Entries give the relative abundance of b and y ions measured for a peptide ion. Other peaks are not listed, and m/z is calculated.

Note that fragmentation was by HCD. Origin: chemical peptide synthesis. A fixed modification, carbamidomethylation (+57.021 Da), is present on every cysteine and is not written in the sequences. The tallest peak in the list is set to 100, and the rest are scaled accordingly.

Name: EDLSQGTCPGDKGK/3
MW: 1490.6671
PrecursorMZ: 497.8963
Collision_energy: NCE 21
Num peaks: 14
245.077 7 b(2)
301.169 6 y(6)^2+
332.229 2 y(3)
358.161 2 b(3)
381.184 8 y(7)^2+
431.708 4 y(8)^2+
460.219 100 y(9)^2+
524.248 37 y(10)^2+
567.764 78 y(11)^2+
601.330 11 y(6)
624.306 20 y(12)^2+
681.820 4 y(13)^2+
761.361 1 y(7)
919.430 1 y(9)

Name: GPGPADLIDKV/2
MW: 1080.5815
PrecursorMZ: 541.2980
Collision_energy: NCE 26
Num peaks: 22
118.086 6 y(1)
155.081 40 b(2)
212.103 30 b(3)
246.181 24 y(2)
309.156 4 b(4)
361.208 29 y(3)
380.193 12 b(5)
435.750 41 y(8)^2+
464.261 36 y(9)^2+
474.292 15 y(4)
482.759 9 b(10)^2+
495.220 12 b(6)
512.787 51 y(10)^2+
587.376 17 y(5)
608.304 10 b(7)
702.403 19 y(6)
721.388 26 b(8)
773.440 12 y(7)
836.415 36 b(9)
870.493 40 y(8)
927.515 100 y(9)
964.510 9 b(10)

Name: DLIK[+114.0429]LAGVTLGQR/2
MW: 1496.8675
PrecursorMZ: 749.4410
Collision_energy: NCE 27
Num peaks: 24
175.119 5 y(1)
229.118 24 b(2)
303.178 2 y(2)
342.202 14 b(3)
360.199 16 y(3)
473.283 9 y(4)
574.331 38 y(5)
578.844 54 y(10)^2+
584.340 21 b(4)
635.385 40 y(11)^2+
673.399 10 y(6)
691.928 3 y(12)^2+
697.424 21 b(5)
730.421 73 y(7)
768.461 19 b(6)
801.458 100 y(8)
825.483 3 b(7)
914.542 84 y(9)
924.551 12 b(8)
1025.599 3 b(9)
1138.683 4 b(10)
1156.680 28 y(10)
1269.764 3 y(11)
1323.763 1 b(12)

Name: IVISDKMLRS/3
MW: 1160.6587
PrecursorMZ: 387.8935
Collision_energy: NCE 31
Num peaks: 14
106.050 6 y(1)
213.160 28 b(2)
262.151 6 y(2)
317.689 17 y(5)^2+
375.202 11 y(6)^2+
375.235 15 y(3)
418.718 83 y(7)^2+
475.260 52 y(8)^2+
506.276 55 y(4)
524.795 23 y(9)^2+
634.370 35 y(5)
749.397 36 y(6)
836.429 100 y(7)
949.514 5 y(8)

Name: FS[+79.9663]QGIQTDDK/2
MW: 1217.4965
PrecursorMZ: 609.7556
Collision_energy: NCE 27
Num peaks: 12
147.113 16 y(1)
262.140 54 y(2)
315.074 12 b(2)
377.167 15 y(3)
452.722 3 y(8)^2+
478.214 50 y(4)
500.154 3 b(4)
606.273 62 y(5)
719.357 20 y(6)
776.378 100 y(7)
904.437 16 y(8)
1071.435 9 y(9)

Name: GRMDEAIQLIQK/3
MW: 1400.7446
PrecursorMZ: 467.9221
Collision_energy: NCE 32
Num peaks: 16
147.113 18 y(1)
214.130 3 b(2)
275.171 21 y(2)
330.642 3 b(6)^2+
371.745 2 y(6)^2+
387.184 2 b(7)^2+
388.255 19 y(3)
460.197 20 b(4)
501.340 23 y(4)
589.240 50 b(5)
629.398 27 y(5)
660.277 100 b(6)
742.482 6 y(6)
773.361 15 b(7)
901.420 10 b(8)
1014.504 2 b(9)

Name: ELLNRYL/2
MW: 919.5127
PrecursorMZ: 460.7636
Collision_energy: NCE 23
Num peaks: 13
132.102 16 y(1)
243.134 23 b(2)
295.165 11 y(2)
339.700 35 y(5)^2+
356.218 2 b(3)
395.216 1 b(6)^2+
396.242 4 y(6)^2+
451.266 26 y(3)
565.309 100 y(4)
626.362 3 b(5)
678.393 87 y(5)
789.425 6 b(6)
791.477 3 y(6)

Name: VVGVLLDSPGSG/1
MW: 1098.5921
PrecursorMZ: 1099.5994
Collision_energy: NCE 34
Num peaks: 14
163.071 3 y(2)
199.144 27 b(2)
220.093 5 y(3)
256.166 100 b(3)
317.146 93 y(4)
355.234 41 b(4)
404.178 29 y(5)
468.318 22 b(5)
519.205 1 y(6)
581.402 5 b(6)
632.289 3 y(7)
696.429 4 b(7)
745.373 2 y(8)
783.461 2 b(8)

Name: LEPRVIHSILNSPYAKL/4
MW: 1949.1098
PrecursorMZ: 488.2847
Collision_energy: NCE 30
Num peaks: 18
132.102 80 y(1)
243.134 34 b(2)
260.197 38 y(2)
296.179 66 y(5)^2+
331.234 34 y(3)
339.695 6 y(6)^2+
423.253 30 b(7)^2+
466.769 92 b(8)^2+
494.297 56 y(4)
523.311 45 b(9)^2+
579.853 58 b(10)^2+
591.350 59 y(5)
636.875 100 b(11)^2+
678.382 10 y(6)
680.391 15 b(12)^2+
708.440 8 b(6)
932.531 6 b(8)
1045.615 8 b(9)

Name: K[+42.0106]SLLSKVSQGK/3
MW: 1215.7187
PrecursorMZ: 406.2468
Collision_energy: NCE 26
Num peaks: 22
147.113 9 y(1)
204.134 14 y(2)
258.145 22 b(2)
259.650 5 y(5)^2+
323.698 12 y(6)^2+
332.193 5 y(3)
350.224 3 b(6)^2+
367.214 22 y(7)^2+
371.229 31 b(3)
399.758 3 b(7)^2+
419.225 58 y(4)
423.756 40 y(8)^2+
480.298 44 y(9)^2+
484.313 13 b(4)
518.293 60 y(5)
523.814 100 y(10)^2+
535.814 1 b(10)^2+
571.345 6 b(5)
646.388 11 y(6)
699.440 4 b(6)
733.420 34 y(7)
846.504 19 y(8)